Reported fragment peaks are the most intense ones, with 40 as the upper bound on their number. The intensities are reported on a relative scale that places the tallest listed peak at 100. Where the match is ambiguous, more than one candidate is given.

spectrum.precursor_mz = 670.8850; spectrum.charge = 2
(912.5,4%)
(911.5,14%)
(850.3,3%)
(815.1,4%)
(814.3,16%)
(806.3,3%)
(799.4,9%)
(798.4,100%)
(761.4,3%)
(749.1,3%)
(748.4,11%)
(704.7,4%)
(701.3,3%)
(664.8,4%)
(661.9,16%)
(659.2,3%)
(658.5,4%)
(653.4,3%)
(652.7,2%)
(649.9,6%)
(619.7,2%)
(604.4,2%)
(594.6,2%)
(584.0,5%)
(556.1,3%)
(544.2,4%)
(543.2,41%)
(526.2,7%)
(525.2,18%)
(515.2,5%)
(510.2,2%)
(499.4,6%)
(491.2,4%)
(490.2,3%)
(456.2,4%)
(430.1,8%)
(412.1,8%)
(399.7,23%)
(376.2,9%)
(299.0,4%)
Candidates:
- DNSILPPLDK[TMT6plex] - 99%
Modified residues: a TMT 6/10/11-plex tag on K10
Explained intensity: 74%
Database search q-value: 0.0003
Protein's organism: Homo sapiens
Residues whose order the peaks leave open: D1-I4
Peak annotations:
mz,ion
376.2,y(1)
491.2,y(2)
604.4,y(3)
701.3,y(4)
798.4,y(5)
399.7,y(5)^2+
911.5,y(6)
456.2,y(6)^2+
430.1,b(4)
543.2,b(5)
850.3,b(8)
299.0,b(3)-H2O
412.1,b(4)-H2O
525.2,b(5)-H2O
515.2,a(5)
661.9,prec-H2O^2+
544.2,b(5) iso1
799.4,y(5) iso1
912.5,y(6) iso1

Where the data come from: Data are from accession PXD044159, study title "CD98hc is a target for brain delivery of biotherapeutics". The specimen is from Homo sapiens. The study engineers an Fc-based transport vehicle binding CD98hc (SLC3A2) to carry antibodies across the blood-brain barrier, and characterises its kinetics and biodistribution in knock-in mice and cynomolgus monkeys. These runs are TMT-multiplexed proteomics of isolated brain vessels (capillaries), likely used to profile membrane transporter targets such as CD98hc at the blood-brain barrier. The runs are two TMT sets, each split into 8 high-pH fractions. Protein digestion was performed with trypsin. Instrument: Orbitrap Fusion, CID. Fragments were measured at unit resolution, so match them within 0.5 m/z.